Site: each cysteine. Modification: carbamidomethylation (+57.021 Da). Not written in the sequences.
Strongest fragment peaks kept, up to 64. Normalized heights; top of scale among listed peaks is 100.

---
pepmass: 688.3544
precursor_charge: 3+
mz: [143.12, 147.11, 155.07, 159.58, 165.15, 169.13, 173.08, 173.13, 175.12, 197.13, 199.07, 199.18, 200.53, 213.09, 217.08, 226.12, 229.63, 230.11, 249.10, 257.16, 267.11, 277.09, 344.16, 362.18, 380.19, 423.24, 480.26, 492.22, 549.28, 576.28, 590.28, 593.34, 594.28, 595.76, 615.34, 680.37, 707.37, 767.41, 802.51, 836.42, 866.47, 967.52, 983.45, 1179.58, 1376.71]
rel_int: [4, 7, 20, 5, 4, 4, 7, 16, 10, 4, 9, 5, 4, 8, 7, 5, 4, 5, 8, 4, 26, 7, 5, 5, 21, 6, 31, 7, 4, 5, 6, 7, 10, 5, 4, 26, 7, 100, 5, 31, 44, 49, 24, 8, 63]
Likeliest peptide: EHIVDLEM(+15.99)LTVSSIGTFR
Reliability: near certain
Alternative assignments: n/a
Theoretical neutral mass: 2062.0405 Da; Precursor mass error: +0.4 ppm; Intensity explained: 68%; Bond coverage: 14 of 17; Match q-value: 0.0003; Protein: EGF-containing fibulin-like extracellular matrix protein 1 (EFEMP1, Q12805); Position in protein: 460-477; Protein's organism: Homo sapiens; Measured neutral mass: 2062.041 Da
Fragment ions:
175.12	y1
423.24	y3
480.26	y4
593.34	y5
680.37	y6
767.41	y7
866.47	y8
967.52	y9
267.11	b2
380.19	b3
594.28	b5
707.37	b6
836.42	b7
983.45	b8
492.22	b8²⁺
249.10	b2-H2O
576.28	b5-H2O
1179.58	b10-H2O
590.28	b10-H2O²⁺
277.09	EM(+15.99) internal
344.16	M(+15.99)LT-H2O internal
362.18	M(+15.99)LT internal

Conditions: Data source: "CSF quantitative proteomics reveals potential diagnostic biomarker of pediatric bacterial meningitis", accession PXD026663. The origin of the sample is Homo sapiens. Sample conditions: material: cerebrospinal fluid. The peptides result from digestion with trypsin. Data acquired on Q Exactive. The software merged each recognised isotope cluster into one peak at charge 1.